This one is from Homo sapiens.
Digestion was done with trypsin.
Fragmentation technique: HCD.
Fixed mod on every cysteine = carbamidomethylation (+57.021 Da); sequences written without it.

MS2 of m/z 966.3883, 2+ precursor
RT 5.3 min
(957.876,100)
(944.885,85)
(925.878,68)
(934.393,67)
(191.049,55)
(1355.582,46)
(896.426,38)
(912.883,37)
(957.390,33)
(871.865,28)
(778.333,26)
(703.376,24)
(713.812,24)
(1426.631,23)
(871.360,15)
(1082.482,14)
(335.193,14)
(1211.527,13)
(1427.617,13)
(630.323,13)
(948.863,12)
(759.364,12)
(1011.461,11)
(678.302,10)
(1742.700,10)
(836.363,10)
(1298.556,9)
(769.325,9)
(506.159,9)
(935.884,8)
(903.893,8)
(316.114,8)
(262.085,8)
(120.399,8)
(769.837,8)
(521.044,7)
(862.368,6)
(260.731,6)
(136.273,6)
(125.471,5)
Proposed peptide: (carb)-M(ox)ADEAGSEADHEGTHSTK 0.99
Modifications: carbamylation on the N-terminus and oxidation on M1 | Calculated mass: 1930.7599 Da | Intensity explained: 65% | Bond coverage: 13 of 17 | Source protein: Fibrinogen alpha chain (FGA, P02671) | Position in protein: 603-620 | Precursor neutral mass: 1930.762 Da | Stretches of unproven order: G13-H15, S16-K18
Assignments: 957.88: prec-NH3^2 | 934.39: prec-CH4SO^2 | 191.05: b(1) | 1355.58: y(13) | 896.43: y(8) | 957.39: prec-H2O^2 | 871.87: y(17)^2 M+1 | 778.33: y(15)^2 | 713.81: y(14)^2 | 1426.63: y(14) | 871.36: y(17)^2 | 1082.48: y(10) | 335.19: y(3) | 1211.53: y(11) | 630.32: y(6) | 759.36: y(7) | 1011.46: y(9) | 678.30: y(13)^2 | 1298.56: y(12) | 769.33: y(15)-H2O^2 | 506.16: b(4) | 316.11: int ADE | 262.09: b(2) | 862.37: y(17)-H2O^2